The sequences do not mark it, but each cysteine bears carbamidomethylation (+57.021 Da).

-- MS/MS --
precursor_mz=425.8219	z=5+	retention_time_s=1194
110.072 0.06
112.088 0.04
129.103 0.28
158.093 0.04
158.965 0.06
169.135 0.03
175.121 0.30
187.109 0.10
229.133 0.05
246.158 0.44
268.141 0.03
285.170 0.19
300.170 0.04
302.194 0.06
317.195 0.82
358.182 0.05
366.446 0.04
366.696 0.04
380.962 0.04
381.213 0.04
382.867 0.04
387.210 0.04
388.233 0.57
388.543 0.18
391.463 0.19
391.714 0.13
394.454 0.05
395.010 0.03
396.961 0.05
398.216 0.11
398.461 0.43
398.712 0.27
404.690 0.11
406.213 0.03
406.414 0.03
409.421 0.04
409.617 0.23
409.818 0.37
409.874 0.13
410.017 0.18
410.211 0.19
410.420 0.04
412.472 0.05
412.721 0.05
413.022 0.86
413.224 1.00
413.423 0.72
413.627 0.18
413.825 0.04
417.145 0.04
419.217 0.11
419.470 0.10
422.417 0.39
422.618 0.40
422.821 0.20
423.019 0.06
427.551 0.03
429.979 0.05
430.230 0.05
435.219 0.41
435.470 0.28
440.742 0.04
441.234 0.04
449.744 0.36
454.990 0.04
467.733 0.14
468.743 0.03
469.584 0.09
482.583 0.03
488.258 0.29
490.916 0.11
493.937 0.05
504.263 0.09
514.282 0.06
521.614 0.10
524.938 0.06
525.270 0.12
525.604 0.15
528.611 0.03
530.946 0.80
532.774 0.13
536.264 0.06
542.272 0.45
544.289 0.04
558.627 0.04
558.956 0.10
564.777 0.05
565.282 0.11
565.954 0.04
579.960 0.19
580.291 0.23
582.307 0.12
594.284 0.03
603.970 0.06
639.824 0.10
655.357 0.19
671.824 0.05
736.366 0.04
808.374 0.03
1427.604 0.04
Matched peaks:
* 110.072 = imm H
* 112.088 = imm R-NH3
* 158.093 = y1-NH3
* 175.121 = y1
* 229.133 = y2-NH3
* 246.158 = y2
* 268.141 = y5++
* 285.170 = b2
* 300.170 = y3-NH3
* 317.195 = y3
* 388.233 = y4
* 409.874 = y11+++
* 410.211 = y11+++ 13C
* 413.022 = precursor-CH4SO^5
* 413.224 = b3
* 422.417 = precursor-NH3^5
* 422.618 = precursor-NH3^5 13C
* 422.821 = precursor-NH3^5 13C2
* 423.019 = precursor-NH3^5 13C3
* 440.742 = b7-H2O++
* 441.234 = b7-NH3++
* 449.744 = b7++
* 467.733 = y8++
* 488.258 = b12+++
* 490.916 = y13+++
* 504.263 = y9-CH4SO++
* 528.611 = y14+++
* 530.946 = b13+++
* 532.774 = y10-CH4SO++
* 536.264 = y9++
* 542.272 = b4
* 564.777 = y10++
* 579.960 = b14+++
* 580.291 = b14+++ 13C
* 639.824 = y12-CH4SO++
* 655.357 = b5
* 671.824 = y12++
Peptide: RQQELKDVGHRDQM(+15.99)AAAR
Probability: 0.99
Elemental formula: C85H145N33O29S | Monoisotopic mass: 2124.0607 Da | Precursor error: +5.8 ppm | Cleavages seen: 15 of 17 | From protein: Catenin alpha-1 (CTNNA1, P35221) | Residues: 194-211

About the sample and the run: The analysed material came from Homo sapiens. The proteins had been digested by trypsin. Precursor fragmentation: HCD.